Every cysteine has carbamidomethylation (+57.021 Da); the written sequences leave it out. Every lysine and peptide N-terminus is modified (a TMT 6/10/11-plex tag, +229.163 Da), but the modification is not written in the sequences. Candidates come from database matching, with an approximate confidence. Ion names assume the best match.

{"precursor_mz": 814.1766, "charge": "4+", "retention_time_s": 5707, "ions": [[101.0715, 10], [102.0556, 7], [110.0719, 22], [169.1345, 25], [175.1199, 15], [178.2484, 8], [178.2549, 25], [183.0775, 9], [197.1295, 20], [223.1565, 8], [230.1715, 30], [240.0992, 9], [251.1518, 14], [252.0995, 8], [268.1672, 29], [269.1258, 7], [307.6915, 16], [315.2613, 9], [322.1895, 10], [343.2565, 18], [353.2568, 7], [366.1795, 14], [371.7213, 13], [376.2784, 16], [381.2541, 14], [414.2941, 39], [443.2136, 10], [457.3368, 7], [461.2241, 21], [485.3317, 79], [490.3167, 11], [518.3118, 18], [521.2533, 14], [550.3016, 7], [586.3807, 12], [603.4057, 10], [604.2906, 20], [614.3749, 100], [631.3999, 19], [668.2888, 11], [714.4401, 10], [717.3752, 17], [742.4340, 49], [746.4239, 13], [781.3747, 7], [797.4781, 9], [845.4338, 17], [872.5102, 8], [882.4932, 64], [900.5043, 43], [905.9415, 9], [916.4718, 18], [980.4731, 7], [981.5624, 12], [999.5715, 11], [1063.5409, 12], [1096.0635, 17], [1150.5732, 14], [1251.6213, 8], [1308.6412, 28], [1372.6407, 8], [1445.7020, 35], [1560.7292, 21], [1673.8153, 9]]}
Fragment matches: y1 +R 175.1199, y4 +SCV 521.2533, y5 +M(+15.99) 668.2888, y6 +I 781.3747, y8 +AQ 980.4731, y12 1372.6407, b1 +L 343.2565, b2 +A 414.2941, b3 +A 485.3317, b4 +E 614.3749, b5 +Q 742.4340, b7 +AS 900.5043, b8 +V 999.5715, y5-CH4SO 604.2906, y6-CH4SO 717.3752, y7-CH4SO 845.4338, y8-CH4SO 916.4718, y9-CH4SO 1063.5409, y10-CH4SO 1150.5732, y11-CH4SO 1251.6213, y12-CH4SO 1308.6412, y13-CH4SO 1445.7020, y14-CH4SO 1560.7292, y15-CH4SO 1673.8153, b7-H2O 882.4932, b8-H2O 981.5624, a1 315.2613, a3 457.3368, a4 586.3807, a5 714.4401, a7 872.5102, internal-VP-CO 169.1345, internal-VP 197.1295, internal-LH-CO 223.1565, internal-LH 251.1518, internal-PVA 268.1672, internal-ALH 322.1895, internal-HLD 366.1795, internal-PVAL 381.2541, internal-PVALH 518.3118, internal-PVALHL 631.3999, imm(Q) 101.0715, imm(E) 102.0556, imm(H) 110.0719, tag ion 230.1715
ID: LAAEQASVPVALHLDHGTSFAQIM(+15.99)SCVR
Probability correct: 90%
Mods: oxidation on M24; Calculated monoisotopic mass: 3252.6586 Da; From protein: Fructose-1,6-bisphosphate aldolase, class II (Dhaf_4839, B8FZ82); Protein's organism: Desulfitobacterium hafniense; Precursor neutral mass: 3252.677 Da

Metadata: The sample analysed here came from Desulfitobacterium hafniense DCB-2. Experimental condition: strain: DCB-2; material: cells; extract: OFF-Gel peptide fraction; fraction: 07. The peptides result from digestion with trypsin. Mass spectrometer: Orbitrap Fusion Lumos. Fragmentation method: HCD.